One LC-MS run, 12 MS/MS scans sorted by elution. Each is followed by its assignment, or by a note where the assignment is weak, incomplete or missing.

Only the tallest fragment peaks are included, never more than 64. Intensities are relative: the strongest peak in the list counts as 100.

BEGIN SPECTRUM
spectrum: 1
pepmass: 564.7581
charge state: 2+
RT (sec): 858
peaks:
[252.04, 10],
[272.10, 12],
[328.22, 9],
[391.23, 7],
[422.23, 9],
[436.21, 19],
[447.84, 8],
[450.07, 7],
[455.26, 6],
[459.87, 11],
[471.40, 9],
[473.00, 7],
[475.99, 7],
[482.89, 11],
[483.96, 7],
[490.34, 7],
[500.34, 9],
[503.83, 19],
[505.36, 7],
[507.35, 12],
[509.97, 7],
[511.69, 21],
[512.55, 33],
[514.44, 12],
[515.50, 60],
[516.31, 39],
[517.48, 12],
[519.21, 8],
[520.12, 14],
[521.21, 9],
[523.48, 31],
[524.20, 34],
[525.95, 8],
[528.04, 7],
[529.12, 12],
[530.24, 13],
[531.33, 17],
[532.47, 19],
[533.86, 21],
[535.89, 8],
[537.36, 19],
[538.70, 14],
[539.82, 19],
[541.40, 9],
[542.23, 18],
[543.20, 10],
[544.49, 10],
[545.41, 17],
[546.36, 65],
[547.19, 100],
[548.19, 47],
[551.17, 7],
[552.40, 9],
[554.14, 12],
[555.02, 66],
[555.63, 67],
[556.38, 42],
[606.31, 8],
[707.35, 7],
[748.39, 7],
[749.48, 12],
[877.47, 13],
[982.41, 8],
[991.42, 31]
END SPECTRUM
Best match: HNEAAAIC[+57.0215]DK
Estimated confidence: 80%
Ion assignments: 422.23 [y3] | 606.31 [y5] | 748.39 [y7] | 877.47 [y8] | 991.42 [y9] | 252.04 [b2] | 707.35 [b7] | 982.41 [b9] | 505.36 [b5-18] | 555.63 [precursor-18^2]

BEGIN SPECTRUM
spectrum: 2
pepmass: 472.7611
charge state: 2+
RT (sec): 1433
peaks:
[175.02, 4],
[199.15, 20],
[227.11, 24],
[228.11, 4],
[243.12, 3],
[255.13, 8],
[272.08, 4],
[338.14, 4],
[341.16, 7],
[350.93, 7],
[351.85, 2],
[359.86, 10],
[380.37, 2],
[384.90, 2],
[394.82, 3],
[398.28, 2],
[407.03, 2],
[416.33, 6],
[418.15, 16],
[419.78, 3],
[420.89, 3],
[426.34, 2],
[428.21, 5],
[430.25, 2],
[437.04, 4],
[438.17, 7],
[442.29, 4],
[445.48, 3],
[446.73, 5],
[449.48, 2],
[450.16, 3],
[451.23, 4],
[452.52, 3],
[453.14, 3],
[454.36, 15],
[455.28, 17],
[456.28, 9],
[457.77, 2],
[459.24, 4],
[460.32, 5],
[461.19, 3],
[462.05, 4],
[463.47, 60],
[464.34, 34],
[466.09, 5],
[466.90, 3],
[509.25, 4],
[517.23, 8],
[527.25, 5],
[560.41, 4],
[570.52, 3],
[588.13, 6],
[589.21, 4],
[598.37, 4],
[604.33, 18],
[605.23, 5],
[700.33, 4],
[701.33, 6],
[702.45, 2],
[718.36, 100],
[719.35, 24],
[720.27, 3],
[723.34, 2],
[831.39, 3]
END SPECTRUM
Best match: LLNSVNER
Estimated confidence: 90%
Precursor error: -1.1 ppm
Ion assignments: 175.02 [y1] | 418.15 [y3] | 517.23 [y4] | 604.33 [y5] | 718.36 [y6] | 359.86 [y6^2] | 831.39 [y7] | 227.11 [b2] | 341.16 [b3] | 428.21 [b4] | 527.25 [b5] | 700.33 [y6-18] | 509.25 [b5-18] | 199.15 [a2] | 463.47 [precursor-18^2] | 605.23 [y5 13C] | 719.35 [y6 13C]

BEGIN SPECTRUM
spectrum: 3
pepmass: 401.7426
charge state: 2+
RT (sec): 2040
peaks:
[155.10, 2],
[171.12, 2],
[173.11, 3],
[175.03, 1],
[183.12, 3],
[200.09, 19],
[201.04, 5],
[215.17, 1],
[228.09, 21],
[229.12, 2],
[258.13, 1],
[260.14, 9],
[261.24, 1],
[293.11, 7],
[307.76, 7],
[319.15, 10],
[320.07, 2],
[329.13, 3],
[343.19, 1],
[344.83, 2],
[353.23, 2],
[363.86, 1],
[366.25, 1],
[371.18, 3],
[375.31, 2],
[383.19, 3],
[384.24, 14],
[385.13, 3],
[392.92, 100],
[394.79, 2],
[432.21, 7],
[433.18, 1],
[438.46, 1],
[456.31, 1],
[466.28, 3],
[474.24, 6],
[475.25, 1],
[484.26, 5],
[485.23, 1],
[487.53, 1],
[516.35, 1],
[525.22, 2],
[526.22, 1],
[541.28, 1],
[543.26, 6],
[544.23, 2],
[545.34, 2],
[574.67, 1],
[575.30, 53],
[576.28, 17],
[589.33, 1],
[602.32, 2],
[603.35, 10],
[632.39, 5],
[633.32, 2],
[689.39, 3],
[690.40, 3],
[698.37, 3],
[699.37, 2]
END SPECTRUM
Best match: LGSLLGSR
Estimated confidence: 95%
Precursor error: -0.3 ppm
Ion assignments: 319.15 [y3] | 432.21 [y4] | 632.39 [y6] | 689.39 [y7] | 371.18 [b4] | 484.26 [b5] | 466.28 [b5-18] | 392.92 [precursor-18^2] | 433.18 [y4 13C] | 485.23 [b5 13C] | 633.32 [y6 13C]

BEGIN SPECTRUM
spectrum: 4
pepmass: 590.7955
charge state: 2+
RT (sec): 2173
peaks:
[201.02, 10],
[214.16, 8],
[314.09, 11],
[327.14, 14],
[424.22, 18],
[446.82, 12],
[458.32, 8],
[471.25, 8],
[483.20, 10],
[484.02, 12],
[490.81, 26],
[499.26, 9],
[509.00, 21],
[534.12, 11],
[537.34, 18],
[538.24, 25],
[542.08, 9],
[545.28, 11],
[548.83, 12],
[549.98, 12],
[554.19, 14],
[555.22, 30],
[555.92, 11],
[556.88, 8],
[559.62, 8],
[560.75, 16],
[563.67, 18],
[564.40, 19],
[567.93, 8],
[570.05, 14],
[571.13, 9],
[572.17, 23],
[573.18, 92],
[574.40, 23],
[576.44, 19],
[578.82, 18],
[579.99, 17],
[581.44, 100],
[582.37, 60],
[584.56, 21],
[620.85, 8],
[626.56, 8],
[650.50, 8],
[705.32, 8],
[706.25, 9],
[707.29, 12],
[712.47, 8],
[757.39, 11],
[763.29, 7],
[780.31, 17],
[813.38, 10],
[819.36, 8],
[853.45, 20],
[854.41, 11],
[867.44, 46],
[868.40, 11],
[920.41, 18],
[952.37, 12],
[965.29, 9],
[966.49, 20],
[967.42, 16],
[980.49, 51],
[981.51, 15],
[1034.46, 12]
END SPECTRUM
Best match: AELSDQLYNK
Estimated confidence: 99%
Precursor error: -0.6 ppm
Ion assignments: 424.22 [y3] | 537.34 [y4] | 780.31 [y6] | 867.44 [y7] | 980.49 [y8] | 490.81 [y8^2] | 555.22 [y9^2] | 201.02 [b2] | 314.09 [b3] | 757.39 [b7] | 920.41 [b8] | 1034.46 [b9] | 763.29 [y6-17] | 581.44 [precursor-18^2] | 868.40 [y7 13C] | 981.51 [y8 13C]

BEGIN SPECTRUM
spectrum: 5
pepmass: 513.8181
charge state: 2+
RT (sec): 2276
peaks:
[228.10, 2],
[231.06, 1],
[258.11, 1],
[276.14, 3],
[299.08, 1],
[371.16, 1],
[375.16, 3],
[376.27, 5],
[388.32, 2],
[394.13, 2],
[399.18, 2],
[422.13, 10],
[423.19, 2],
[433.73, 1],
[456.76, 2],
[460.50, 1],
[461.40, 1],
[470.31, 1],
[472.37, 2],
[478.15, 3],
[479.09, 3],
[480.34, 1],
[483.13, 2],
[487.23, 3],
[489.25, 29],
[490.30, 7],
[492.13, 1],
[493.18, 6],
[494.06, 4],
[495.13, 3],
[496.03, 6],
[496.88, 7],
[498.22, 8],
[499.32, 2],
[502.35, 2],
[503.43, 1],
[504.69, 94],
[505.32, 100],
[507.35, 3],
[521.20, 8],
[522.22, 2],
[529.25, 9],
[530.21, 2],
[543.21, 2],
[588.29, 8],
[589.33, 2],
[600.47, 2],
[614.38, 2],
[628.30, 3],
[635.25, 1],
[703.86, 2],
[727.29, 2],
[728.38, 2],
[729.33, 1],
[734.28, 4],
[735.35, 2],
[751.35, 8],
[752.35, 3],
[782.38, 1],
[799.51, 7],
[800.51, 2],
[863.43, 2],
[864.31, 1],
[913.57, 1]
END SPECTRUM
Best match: INAQLVAVAK
Estimated confidence: 70%
Ion assignments: 487.23 [y5] | 600.47 [y6] | 728.38 [y7] | 799.51 [y8] | 504.69 [precursor-18^2] | 729.33 [y7 13C] | 800.51 [y8 13C]

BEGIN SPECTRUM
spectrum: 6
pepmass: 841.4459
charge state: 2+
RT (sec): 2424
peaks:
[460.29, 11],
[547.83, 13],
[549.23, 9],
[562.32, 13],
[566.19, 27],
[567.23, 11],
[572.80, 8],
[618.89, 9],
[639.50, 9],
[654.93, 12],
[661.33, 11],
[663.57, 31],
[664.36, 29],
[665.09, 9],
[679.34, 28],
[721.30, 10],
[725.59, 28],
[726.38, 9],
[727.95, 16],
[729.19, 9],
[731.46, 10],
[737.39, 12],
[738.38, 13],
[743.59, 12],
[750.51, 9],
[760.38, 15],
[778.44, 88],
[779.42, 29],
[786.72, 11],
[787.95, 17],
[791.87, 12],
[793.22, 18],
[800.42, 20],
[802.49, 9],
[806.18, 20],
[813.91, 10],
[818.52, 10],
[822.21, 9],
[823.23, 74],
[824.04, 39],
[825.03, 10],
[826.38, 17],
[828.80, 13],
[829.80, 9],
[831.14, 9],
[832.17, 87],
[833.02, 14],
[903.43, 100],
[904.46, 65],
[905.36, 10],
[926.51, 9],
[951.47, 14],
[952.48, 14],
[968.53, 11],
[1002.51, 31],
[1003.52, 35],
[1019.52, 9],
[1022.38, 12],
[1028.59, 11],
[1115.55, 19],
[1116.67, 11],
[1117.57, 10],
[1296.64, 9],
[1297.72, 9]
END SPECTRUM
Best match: no peptide assigned

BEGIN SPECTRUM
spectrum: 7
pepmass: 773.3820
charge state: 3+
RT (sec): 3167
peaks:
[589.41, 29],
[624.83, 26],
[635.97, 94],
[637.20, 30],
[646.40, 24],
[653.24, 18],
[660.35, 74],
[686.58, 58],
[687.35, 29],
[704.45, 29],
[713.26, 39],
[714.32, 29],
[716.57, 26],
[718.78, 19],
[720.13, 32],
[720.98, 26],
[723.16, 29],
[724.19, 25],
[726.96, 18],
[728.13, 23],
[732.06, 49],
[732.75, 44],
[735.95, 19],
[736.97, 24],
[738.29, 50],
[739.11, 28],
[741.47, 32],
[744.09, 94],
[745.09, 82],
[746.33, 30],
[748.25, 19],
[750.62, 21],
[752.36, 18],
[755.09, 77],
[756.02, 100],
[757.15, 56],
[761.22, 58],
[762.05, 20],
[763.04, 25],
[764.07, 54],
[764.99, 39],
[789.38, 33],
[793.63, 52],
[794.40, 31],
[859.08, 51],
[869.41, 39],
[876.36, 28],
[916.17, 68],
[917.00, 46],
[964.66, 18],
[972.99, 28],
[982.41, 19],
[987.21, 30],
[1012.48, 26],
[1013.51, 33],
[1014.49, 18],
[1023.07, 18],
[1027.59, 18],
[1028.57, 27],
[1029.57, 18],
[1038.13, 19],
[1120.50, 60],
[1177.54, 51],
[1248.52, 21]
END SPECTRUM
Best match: unknown

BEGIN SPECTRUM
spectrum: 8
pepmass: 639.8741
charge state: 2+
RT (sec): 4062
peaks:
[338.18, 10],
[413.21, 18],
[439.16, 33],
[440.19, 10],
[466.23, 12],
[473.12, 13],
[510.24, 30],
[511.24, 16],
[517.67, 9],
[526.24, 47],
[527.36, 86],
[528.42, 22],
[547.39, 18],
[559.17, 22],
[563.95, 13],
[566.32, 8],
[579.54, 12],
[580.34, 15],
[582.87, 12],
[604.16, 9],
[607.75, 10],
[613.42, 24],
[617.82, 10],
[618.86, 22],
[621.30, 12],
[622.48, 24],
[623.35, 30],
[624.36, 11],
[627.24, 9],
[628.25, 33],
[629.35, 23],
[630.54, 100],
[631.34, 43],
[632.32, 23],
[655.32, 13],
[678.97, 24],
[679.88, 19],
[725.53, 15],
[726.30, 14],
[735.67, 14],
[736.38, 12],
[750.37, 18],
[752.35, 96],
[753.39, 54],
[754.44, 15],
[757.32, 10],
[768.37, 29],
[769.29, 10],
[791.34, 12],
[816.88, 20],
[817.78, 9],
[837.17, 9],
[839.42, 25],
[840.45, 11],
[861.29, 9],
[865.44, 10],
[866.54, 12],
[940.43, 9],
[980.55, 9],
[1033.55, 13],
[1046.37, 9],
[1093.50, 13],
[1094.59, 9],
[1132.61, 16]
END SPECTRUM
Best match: no confident match

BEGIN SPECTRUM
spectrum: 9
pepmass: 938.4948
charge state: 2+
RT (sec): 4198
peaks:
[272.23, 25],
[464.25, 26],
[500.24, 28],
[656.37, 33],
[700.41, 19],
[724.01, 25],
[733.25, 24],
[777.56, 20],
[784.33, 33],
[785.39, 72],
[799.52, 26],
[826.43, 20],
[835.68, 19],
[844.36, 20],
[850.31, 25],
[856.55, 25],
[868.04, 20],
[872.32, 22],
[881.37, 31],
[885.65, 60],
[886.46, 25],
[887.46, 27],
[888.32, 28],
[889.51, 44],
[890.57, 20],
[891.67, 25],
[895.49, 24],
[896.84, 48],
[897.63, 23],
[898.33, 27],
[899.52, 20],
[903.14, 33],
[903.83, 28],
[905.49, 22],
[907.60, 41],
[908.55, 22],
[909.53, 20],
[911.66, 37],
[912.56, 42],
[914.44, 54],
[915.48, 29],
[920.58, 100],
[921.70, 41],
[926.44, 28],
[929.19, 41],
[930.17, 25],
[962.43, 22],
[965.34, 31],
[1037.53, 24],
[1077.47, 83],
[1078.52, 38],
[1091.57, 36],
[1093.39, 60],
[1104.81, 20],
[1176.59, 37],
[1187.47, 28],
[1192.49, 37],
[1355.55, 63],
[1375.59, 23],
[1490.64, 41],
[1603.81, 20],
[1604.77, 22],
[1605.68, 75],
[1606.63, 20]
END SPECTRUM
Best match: TSGLDLLVYEPQSNALR
Estimated confidence: 90%
Precursor error: +0.7 ppm
Ion assignments: 785.39 [y7] | 914.44 [y8] | 1077.47 [y9] | 1176.59 [y10] | 844.36 [y15^2] | 700.41 [b7] | 799.52 [b8] | 962.43 [b9] | 1091.57 [b10] | 929.19 [precursor-18^2] | 915.48 [y8 13C] | 1078.52 [y9 13C]

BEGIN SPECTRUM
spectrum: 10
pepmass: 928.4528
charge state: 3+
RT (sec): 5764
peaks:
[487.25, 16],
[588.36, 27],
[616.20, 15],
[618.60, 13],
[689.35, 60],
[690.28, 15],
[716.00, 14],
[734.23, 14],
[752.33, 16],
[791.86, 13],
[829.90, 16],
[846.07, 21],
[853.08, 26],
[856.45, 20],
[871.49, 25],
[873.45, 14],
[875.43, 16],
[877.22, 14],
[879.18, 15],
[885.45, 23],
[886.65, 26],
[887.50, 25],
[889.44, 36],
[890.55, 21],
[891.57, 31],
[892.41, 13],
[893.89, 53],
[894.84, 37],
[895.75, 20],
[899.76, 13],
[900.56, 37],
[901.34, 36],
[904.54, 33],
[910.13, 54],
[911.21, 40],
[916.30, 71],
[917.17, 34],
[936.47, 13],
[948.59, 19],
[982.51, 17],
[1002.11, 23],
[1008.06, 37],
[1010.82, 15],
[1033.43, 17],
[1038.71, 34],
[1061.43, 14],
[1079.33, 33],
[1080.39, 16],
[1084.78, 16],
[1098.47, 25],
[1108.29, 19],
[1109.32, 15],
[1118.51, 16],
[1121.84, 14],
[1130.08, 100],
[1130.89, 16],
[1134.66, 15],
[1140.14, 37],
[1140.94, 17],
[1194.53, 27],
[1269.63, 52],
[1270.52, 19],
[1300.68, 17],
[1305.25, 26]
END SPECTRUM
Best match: ALYDGDVLEEETIVQWYNEAVAAGK
Estimated confidence: 35%
Ion assignments: 904.54 [y16^2] | 734.23 [b7] | 1134.66 [b19^2] | 716.00 [b13-18^2 or y13-18^2]

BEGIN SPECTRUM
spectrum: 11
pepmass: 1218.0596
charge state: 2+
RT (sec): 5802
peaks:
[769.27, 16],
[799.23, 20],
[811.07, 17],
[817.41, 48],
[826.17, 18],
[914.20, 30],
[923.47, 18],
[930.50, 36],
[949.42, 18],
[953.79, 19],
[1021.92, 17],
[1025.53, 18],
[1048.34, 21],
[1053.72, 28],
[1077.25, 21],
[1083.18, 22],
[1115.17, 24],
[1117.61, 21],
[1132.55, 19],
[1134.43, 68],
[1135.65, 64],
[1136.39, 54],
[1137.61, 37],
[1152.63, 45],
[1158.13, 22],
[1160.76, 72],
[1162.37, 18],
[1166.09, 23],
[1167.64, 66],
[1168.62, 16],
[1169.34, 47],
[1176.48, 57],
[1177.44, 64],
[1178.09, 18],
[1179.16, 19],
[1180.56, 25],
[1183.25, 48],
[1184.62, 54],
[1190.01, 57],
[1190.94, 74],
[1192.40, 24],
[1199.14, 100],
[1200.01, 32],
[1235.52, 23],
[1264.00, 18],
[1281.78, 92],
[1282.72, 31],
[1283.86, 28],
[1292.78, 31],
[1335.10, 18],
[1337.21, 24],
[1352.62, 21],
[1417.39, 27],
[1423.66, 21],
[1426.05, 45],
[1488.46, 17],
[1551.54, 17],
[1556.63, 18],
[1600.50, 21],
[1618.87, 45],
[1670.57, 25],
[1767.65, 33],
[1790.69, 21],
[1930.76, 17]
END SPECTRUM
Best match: ADFGNYNDDAAFGFLC[+57.0215]QALLGR
Estimated confidence: 90%
Precursor error: +1.4 ppm
Ion assignments: 817.41 [y7] | 930.50 [y8] | 1134.43 [y10] | 1281.78 [y11] | 1352.62 [y12] | 1423.66 [y13] | 1767.65 [y16] | 1930.76 [y17] | 1083.18 [b10] | 1618.87 [b15] | 1117.61 [y10-17] | 1136.39 [b11-18] | 1488.46 [b14-17] | 1282.72 [y11 13C]

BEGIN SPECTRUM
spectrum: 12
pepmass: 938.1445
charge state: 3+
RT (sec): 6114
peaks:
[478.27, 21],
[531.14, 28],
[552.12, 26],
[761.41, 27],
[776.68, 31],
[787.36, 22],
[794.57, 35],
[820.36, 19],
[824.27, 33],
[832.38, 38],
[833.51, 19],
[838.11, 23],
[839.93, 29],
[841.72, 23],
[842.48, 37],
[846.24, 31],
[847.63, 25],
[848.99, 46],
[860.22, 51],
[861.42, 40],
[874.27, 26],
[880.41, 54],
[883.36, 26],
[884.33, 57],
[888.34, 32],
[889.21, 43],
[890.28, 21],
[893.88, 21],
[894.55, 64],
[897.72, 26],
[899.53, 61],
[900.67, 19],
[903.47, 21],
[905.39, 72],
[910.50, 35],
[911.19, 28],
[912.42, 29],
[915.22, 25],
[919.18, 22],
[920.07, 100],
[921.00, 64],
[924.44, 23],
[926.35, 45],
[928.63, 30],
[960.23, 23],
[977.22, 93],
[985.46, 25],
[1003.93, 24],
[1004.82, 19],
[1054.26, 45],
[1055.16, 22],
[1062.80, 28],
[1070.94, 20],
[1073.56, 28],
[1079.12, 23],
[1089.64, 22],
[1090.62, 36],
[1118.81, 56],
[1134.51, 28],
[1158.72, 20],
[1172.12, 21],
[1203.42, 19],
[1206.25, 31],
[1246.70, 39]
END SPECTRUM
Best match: SASVDEVTAPGALALDLIEQAETEVQR
Estimated confidence: 90%
Precursor error: -0.8 ppm
Ion assignments: 531.14 [y4] | 761.41 [y6] | 832.38 [y7] | 1089.64 [y9] | 928.63 [y17^2] | 977.22 [y18^2] | 860.22 [b9] | 1206.25 [b24^2] | 1246.70 [b25-18^2] | 833.51 [y7 13C]

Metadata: Only two runs are present: one labelled as a control and one labelled 'PDSSalt', probably a salt treatment or a different sample type. Enzyme: trypsin. Fragmentation mode: CID. Fragment masses are of low resolution, good to about 0.5 m/z.